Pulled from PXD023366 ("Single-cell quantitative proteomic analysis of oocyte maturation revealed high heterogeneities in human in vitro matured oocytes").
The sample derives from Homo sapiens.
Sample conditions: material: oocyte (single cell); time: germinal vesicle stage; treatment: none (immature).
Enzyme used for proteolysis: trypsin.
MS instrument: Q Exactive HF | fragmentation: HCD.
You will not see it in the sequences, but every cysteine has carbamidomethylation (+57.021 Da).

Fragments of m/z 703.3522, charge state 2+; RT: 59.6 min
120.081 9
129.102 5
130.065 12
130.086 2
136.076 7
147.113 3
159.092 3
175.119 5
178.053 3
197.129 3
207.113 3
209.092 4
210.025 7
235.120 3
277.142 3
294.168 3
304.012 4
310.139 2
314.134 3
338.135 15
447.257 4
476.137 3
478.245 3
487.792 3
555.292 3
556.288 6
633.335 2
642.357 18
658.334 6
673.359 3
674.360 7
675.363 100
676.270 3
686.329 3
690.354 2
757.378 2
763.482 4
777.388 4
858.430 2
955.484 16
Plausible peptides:
- (pyro)-QPELPTDPEGALR, 0.99
Formula: C61H96N16O22 | Calculated monoisotopic mass: 1404.6885 Da | Matched intensity: 24% | Backbone bonds with an ion: 7 of 12 | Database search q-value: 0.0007
Annotated peaks:
120.081 9 unassigned
129.102 5 unassigned
130.065 12 unassigned
130.086 2 unassigned
136.076 7 unassigned
147.113 3 unassigned
159.092 3 unassigned
175.119 5 y1+
178.053 3 unassigned
197.129 3 unassigned
207.113 3 unassigned
209.092 4 b2+
210.025 7 unassigned
235.120 3 unassigned
277.142 3 unassigned
294.168 3 unassigned
304.012 4 unassigned
310.139 2 a3+
314.134 3 internal-PTD
338.135 15 b3+
447.257 4 unassigned
476.137 3 unassigned
478.245 3 y9++
487.792 3 unassigned
555.292 3 unassigned
556.288 6 unassigned
633.335 2 unassigned
642.357 18 y6+
658.334 6 unassigned
673.359 3 unassigned
674.360 7 unassigned
675.363 100 unassigned
676.270 3 unassigned
686.329 3 unassigned
690.354 2 unassigned
757.378 2 y7+
763.482 4 unassigned
777.388 4 unassigned
858.430 2 y8+
955.484 16 y9+